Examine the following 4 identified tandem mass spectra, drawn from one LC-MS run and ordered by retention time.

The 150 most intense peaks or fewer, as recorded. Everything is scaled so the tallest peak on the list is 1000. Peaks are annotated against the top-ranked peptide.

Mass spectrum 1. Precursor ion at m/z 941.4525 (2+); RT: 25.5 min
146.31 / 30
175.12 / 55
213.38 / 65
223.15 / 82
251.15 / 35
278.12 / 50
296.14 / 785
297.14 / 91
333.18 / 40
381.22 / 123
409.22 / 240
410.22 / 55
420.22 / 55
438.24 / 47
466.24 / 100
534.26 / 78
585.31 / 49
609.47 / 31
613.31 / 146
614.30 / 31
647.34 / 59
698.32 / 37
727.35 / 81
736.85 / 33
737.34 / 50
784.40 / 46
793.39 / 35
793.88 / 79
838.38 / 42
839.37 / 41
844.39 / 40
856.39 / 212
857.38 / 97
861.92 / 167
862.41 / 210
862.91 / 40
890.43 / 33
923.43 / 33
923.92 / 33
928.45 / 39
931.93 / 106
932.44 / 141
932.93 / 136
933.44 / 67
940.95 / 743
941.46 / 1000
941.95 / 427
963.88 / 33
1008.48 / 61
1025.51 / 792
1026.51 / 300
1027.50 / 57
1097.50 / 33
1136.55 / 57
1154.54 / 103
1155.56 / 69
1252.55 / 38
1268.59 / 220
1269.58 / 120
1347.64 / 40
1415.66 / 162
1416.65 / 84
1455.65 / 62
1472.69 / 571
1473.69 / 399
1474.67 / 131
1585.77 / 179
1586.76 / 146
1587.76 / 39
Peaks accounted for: 175.12 y1, 333.18 y3, 420.22 y4, 534.26 y5, 647.34 y6, 784.40 y7, 928.45 y9, 1025.51 y10, 1154.54 y11, 1268.59 y12, 1415.66 y13, 1472.69 y14, 736.85 y14++, 1585.77 y15, 793.39 y15++, 861.92 y16++, 890.43 y17++, 296.14 b3, 409.22 b4, 466.24 b5, 613.31 b6, 727.35 b7, 856.39 b8, 1097.50 b11, 1347.64 b13, 1008.48 y10-NH3, 1136.55 y11-H2O, 1455.65 y14-NH3, 278.12 b3-H2O, 838.38 b8-H2O, 839.37 b8-NH3, 381.22 a4, 438.24 a5, 585.31 a6, 931.93 p-H2O++, 932.44 p-NH3++, 940.95 p++, 223.15 int(HI-CO), 251.15 int(HI), 297.14 b3 iso1, 410.22 b4 iso1, 862.41 y16++ iso1, 862.91 y16++ iso2, 932.93 p-NH3++ iso1, 941.46 p++ iso1, 1026.51 y10 iso1, 1473.69 y14 iso1, 1586.76 y15 iso1, 1587.76 y15 iso2
Suggested sequence: TGHIGFNEPGSHLNSGTR with an M+1 precursor
How sure: 99%
Calculated mass: 1879.8925 Da
Intensity explained: 84%
Bond coverage: 15 of 17

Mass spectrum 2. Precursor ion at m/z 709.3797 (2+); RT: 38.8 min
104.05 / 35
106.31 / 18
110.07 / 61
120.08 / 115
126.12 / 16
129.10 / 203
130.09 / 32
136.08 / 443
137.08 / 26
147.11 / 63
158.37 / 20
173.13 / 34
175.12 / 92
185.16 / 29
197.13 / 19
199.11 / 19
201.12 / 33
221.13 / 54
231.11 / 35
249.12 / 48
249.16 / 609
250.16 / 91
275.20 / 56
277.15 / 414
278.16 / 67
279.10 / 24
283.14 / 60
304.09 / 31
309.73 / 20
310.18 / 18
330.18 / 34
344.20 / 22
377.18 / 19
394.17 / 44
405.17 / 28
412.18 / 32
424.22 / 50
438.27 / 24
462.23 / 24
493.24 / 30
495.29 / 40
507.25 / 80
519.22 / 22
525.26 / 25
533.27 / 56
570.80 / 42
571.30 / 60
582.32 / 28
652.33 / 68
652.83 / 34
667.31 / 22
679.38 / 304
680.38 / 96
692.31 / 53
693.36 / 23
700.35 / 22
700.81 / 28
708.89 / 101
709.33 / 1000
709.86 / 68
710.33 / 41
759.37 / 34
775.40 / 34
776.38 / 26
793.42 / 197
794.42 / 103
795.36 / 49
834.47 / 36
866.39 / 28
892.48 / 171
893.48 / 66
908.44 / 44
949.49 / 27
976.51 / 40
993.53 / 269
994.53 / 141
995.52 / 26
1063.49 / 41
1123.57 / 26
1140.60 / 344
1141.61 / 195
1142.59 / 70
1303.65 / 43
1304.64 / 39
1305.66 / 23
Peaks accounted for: 147.11 y1, 275.20 y2, 438.27 y3, 495.29 y4, 582.32 y5, 679.38 y6, 793.42 y7, 892.48 y8, 993.53 y9, 1140.60 y10, 570.80 y10++, 1303.65 y11, 652.33 y11++, 277.15 b2, 424.22 b3, 525.26 b4, 129.10 y1-H2O, 130.09 y1-NH3, 775.40 y7-H2O, 776.38 y7-NH3, 976.51 y9-NH3, 1123.57 y10-NH3, 507.25 b4-H2O, 249.16 a2, 700.35 p-NH3++, 173.13 int(TV-CO), 201.12 int(TV), 221.13 int(FT-CO), 231.11 int(FT-H2O), 249.12 int(FT), 394.17 int(YFT-H2O), 405.17 int(PSGY), 412.18 int(YFT), 462.23 int(FTVN), 533.27 int(PSGYK), 120.08 imm. F, 136.08 imm. Y, 137.08 imm. Y iso1, 250.16 a2 iso1, 278.16 b2 iso1, 571.30 y10++ iso1, 652.83 y11++ iso1, 680.38 y6 iso1, 794.42 y7 iso1, 994.53 y9 iso1, 995.52 y9 iso2, 1141.61 y10 iso1
Suggested sequence: IYFTVNPSGYKK with an M+1 precursor
How sure: 99%
Calculated mass: 1415.7449 Da
Intensity explained: 68%
Bond coverage: 11 of 11

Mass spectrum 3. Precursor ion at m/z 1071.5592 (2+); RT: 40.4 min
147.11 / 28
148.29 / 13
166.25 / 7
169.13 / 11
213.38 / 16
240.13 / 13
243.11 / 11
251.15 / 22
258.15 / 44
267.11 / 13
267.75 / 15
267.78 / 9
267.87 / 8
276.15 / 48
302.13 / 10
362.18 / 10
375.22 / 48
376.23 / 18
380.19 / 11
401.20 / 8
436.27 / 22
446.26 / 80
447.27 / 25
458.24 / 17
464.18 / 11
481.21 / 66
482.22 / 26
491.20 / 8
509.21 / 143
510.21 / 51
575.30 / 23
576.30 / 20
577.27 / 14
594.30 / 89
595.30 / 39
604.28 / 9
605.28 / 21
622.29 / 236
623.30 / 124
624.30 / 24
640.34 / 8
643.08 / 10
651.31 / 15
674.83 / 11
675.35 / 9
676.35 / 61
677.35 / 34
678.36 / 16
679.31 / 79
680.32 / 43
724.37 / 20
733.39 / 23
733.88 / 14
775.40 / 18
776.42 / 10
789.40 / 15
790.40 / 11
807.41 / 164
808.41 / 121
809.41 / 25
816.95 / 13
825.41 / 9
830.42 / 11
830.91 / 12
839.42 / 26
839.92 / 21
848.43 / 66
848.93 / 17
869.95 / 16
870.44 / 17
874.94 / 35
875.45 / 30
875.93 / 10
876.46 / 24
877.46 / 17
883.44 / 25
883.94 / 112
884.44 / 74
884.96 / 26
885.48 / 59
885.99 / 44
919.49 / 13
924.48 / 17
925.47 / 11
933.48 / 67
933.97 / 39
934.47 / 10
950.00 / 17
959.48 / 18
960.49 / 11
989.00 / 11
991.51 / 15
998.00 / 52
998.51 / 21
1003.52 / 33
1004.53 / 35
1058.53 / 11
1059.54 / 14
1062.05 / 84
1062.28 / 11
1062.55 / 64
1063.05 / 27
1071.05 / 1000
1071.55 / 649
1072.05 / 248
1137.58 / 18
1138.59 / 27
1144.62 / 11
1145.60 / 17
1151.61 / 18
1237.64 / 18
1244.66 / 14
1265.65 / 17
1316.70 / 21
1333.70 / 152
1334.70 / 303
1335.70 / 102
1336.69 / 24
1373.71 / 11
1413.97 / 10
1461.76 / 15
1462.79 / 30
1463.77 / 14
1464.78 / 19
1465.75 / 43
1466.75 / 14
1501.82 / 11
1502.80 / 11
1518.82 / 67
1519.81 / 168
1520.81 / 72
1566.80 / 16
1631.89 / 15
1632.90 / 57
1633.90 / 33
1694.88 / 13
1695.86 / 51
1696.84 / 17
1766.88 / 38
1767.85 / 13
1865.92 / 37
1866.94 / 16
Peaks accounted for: 147.11 y1, 276.15 y2, 375.22 y3, 446.26 y4, 575.30 y5, 676.35 y6, 876.46 y8, 991.51 y9, 1138.59 y10, 1237.64 y11, 1334.70 y12, 1462.79 y13, 1519.81 y14, 1632.90 y15, 816.95 y15++, 885.48 y16++, 950.00 y17++, 243.11 b3, 509.21 b5, 622.29 b6, 679.31 b7, 807.41 b8, 1003.52 b10, 1265.65 b12, 1465.75 b14, 733.39 b14++, 1566.80 b15, 1695.86 b16, 848.43 b16++, 1766.88 b17, 883.94 b17++, 1865.92 b18, 933.48 b18++, 998.00 b19++, 258.15 y2-H2O, 1316.70 y12-H2O, 1501.82 y14-H2O, 1502.80 y14-NH3, 491.20 b5-H2O, 604.28 b6-H2O, 605.28 b6-NH3, 789.40 b8-H2O, 674.83 b13-H2O++, 724.37 b14-H2O++, 775.40 b15-NH3++, 839.42 b16-H2O++, 874.94 b17-H2O++, 924.48 b18-H2O++, 989.00 b19-H2O++, 481.21 a5, 1062.05 p-H2O++, 1071.05 p++, 251.15 int(HL), 267.11 int(EH), 302.13 int(TEA), 436.27 int(HLGK), 376.23 y3 iso1, 447.27 y4 iso1, 482.22 a5 iso1, 510.21 b5 iso1, 576.30 y5 iso1, 623.30 b6 iso1, 624.30 b6 iso2, 677.35 y6 iso1, 678.36 y6 iso2, 680.32 b7 iso1, 790.40 b8-H2O iso1, 808.41 b8 iso1, 809.41 b8 iso2, 839.92 b16-H2O++ iso1, 848.93 b16++ iso1, 875.45 b17-H2O++ iso1, 877.46 y8 iso1, 884.44 b17++ iso1, 885.99 y16++ iso1, 933.97 b18++ iso1, 934.47 b18++ iso2, 1004.53 b10 iso1, 1062.55 p-H2O++ iso1, 1063.05 p-H2O++ iso2, 1071.55 p++ iso1, 1072.05 p++ iso2, 1335.70 y12 iso1, 1466.75 b14 iso1, 1520.81 y14 iso1, 1633.90 y15 iso1
Suggested sequence: GGQEHLGKPVFN[Deamidated]TVTEAVEK with an M+1 precursor
How sure: 90%
Calculated mass: 2140.0800 Da
Intensity explained: 84%
Bond coverage: 16 of 19
Protein match: Succinate--CoA ligase [ADP-forming] subunit alpha (sucD, A0A1H4RTW8)
Position in protein: 44-63

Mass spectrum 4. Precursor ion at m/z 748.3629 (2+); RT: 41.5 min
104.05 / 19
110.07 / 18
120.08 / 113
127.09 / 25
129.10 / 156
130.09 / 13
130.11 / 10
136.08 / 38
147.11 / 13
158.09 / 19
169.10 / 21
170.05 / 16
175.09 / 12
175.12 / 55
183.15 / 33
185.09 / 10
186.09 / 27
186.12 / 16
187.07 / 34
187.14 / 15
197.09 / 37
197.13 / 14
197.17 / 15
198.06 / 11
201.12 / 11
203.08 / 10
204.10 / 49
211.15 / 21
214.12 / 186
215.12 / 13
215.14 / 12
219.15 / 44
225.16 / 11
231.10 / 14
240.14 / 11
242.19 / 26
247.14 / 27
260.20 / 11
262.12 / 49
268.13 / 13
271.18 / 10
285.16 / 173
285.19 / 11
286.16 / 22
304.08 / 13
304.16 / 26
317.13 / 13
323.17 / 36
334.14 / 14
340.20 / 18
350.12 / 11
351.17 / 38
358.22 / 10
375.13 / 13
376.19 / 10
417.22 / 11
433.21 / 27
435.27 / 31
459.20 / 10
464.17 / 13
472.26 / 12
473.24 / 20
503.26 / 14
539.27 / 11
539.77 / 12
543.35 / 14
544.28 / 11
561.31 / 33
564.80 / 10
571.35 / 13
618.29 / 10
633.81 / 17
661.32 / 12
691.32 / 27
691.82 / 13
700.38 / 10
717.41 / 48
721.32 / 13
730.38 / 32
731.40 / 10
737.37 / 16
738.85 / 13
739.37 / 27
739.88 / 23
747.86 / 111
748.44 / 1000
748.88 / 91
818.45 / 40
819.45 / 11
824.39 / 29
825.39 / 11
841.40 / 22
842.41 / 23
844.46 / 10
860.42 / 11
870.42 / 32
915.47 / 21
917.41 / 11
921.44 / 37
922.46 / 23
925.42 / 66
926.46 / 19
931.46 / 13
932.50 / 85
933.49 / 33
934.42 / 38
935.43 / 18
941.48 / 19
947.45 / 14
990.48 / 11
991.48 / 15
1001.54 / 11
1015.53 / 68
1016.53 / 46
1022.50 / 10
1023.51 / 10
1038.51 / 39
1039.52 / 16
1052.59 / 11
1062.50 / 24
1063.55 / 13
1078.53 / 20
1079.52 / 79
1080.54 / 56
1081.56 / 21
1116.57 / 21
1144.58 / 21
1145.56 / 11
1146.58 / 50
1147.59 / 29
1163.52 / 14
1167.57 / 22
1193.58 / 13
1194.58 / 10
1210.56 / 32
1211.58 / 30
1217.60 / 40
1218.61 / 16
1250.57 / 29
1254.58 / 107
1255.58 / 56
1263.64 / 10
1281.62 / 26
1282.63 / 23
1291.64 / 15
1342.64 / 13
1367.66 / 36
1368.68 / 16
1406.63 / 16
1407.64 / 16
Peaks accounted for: 204.10 y2, 351.17 y3, 561.31 y5, 717.41 y6, 818.45 y7, 932.50 y8, 1079.52 y9, 1210.56 y10, 1281.62 y11, 214.12 b2, 285.16 b3, 934.42 b8, 1144.58 b10, 1291.64 b11, 186.09 y2-H2O, 187.07 y2-NH3, 334.14 y3-NH3, 544.28 y5-NH3, 700.38 y6-NH3, 915.47 y8-NH3, 1015.53 y9-CH4SO, 1062.50 y9-NH3, 1146.58 y10-CH4SO, 197.09 b2-NH3, 268.13 b3-NH3, 870.42 b8-CH4SO, 917.41 b8-NH3, 459.20 b8-NH3++, 186.12 a2, 1116.57 a10, 1263.64 a11, 738.85 p-H2O++, 747.86 p++, 317.13 int(NAM), 350.12 int(AMM[Oxidation]), 358.22 int(PIF), 104.05 imm. M, 120.08 imm. F, 215.12 b2 iso1, 286.16 b3 iso1, 819.45 y7 iso1, 933.49 y8 iso1, 1016.53 y9-CH4SO iso1, 1147.59 y10-CH4SO iso1, 1211.58 y10 iso1, 1282.63 y11 iso1
Suggested sequence: VNAMM[Oxidation]NTRPIFNA with an M+1 precursor
How sure: 99%
Calculated mass: 1493.7119 Da
Intensity explained: 35%
Bond coverage: 9 of 12

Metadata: The sample was taken from Maribacter sp. MAR_2009_72. Protein cleavage by trypsin. Spectra were recorded on Q Exactive HF using HCD fragmentation.